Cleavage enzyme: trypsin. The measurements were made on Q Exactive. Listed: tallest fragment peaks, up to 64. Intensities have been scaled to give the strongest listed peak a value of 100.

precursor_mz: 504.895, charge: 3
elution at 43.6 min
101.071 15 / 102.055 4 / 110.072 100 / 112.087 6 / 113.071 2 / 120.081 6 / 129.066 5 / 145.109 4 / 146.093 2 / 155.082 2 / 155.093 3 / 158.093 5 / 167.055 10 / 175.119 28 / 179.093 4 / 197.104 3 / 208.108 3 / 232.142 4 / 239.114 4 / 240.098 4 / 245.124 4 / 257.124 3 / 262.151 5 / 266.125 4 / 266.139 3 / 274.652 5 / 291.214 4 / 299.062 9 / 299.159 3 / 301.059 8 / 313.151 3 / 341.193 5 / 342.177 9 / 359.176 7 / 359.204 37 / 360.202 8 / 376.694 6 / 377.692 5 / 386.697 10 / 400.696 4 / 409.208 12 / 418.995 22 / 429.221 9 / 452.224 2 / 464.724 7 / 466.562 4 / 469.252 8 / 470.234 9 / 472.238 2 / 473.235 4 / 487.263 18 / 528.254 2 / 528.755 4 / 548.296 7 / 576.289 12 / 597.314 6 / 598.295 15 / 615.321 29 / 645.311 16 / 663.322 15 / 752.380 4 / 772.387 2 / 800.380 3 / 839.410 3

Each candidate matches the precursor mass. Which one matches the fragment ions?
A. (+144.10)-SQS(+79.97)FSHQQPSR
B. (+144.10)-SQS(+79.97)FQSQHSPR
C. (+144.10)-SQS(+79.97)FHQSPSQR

A - (+144.10)-SQS(+79.97)FSHQQPSR. How many b and y ions does each candidate match? 10 for A, 5 for B and 5 for C.

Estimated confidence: secure, 98%
Annotation: 101.071 [immonium Q], 110.072 [immonium H], 112.087 [immonium R-NH3], 120.081 [immonium F], 145.109 [tag ion], 158.093 [y1-NH3], 175.119 [y1], 232.142 [b1], 245.124 [y2-NH3], 257.124 [internal-QQ], 262.151 [y2], 266.125 [internal-HQ], 299.159 [y5-H2O²⁺], 313.151 [internal-QPS], 341.193 [y3-H2O], 342.177 [y3-NH3], 359.204 [y3], 360.202 [b2], 376.694 [y6²⁺], 400.696 [b6-H3PO4²⁺], 429.221 [b3-H3PO4], 464.724 [b7-H3PO4²⁺], 469.252 [y4-H2O], 470.234 [y4-NH3], 472.238 [parent-H3PO4³⁺], 487.263 [y4], 528.254 [y9-H3PO4²⁺], 528.755 [b8-H3PO4²⁺], 576.289 [b4-H3PO4], 597.314 [y5-H2O], 598.295 [y5-NH3], 615.321 [y5], 663.322 [b5-H3PO4], 752.380 [y6], 800.380 [b6-H3PO4], 839.410 [y7]